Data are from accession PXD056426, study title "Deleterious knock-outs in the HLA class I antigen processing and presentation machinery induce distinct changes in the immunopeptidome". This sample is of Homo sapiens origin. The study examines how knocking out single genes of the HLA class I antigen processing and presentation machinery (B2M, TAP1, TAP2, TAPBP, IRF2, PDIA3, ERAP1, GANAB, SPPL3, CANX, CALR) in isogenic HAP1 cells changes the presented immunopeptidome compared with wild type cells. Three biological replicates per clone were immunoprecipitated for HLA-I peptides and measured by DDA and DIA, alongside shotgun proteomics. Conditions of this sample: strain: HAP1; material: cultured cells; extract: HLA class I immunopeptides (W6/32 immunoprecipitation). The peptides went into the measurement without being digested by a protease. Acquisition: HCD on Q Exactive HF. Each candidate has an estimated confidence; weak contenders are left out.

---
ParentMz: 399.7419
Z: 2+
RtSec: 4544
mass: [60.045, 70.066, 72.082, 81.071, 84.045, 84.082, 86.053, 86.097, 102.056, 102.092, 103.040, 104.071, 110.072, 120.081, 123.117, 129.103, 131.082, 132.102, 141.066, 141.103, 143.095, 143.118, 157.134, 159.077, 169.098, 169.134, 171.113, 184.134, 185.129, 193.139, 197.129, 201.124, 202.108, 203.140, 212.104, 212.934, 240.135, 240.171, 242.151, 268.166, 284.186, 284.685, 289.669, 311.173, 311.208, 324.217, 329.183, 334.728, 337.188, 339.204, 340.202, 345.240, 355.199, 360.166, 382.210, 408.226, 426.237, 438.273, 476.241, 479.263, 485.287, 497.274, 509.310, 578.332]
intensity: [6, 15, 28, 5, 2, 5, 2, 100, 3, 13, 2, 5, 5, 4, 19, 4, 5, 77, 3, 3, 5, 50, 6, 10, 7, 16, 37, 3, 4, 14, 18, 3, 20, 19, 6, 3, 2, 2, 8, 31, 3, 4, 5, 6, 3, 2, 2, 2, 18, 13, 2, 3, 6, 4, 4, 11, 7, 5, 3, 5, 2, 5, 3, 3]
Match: AVAPVASAL - low; or LAGSAPVAI - very low; or LGAPGTVAL - very low
Neutral mass: 797.469 Da
Annotation under the best match:
* 86.097 = imm(L/I)
* 132.102 = y_1
* 143.118 = a_2
* 171.113 = b_2
* 268.166 = int VAP
* 72.082 = imm(V)
* 203.140 = y_2
* 197.129 = int PV
* 169.134 = int PV-28
* 70.066 = imm(P)
* 339.204 = b_4
* 159.077 = int AS
* 242.151 = b_3
* 169.098 = int AP
* 426.237 = int PVASA
* 355.199 = int PVAS
* 60.045 = imm(S)
* 131.082 = int AS-28
* 438.273 = b_5
* 185.129 = y_2-18
* 141.066 = int AS-18
* 311.208 = a_4
* 578.332 = b_7-18
* 141.103 = int AP-28
* 509.310 = b_6
* 329.183 = int VASA